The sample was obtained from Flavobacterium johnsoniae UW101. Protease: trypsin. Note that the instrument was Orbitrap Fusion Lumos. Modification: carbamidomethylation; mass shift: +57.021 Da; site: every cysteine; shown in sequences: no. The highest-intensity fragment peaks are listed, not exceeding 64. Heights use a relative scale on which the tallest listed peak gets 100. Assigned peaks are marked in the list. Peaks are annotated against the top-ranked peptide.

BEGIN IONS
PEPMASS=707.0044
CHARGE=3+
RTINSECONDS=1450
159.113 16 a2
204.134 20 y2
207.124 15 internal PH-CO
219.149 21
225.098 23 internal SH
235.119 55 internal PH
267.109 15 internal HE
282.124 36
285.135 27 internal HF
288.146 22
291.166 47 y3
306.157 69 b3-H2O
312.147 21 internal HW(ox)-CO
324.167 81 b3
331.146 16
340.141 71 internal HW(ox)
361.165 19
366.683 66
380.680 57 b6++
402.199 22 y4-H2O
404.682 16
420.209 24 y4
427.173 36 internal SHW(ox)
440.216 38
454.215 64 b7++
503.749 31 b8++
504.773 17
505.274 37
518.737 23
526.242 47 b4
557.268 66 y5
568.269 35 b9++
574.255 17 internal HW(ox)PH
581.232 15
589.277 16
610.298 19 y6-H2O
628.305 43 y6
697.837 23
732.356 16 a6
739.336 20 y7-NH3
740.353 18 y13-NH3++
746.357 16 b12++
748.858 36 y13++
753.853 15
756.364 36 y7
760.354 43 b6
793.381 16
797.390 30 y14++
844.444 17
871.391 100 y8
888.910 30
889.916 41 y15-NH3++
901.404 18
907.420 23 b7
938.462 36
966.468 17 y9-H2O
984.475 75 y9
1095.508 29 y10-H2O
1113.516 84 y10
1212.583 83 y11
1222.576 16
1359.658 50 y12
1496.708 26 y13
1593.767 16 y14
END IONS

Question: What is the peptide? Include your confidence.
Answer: VSHW(ox)PHFVEIDQAHESGK
Confidence: 0.90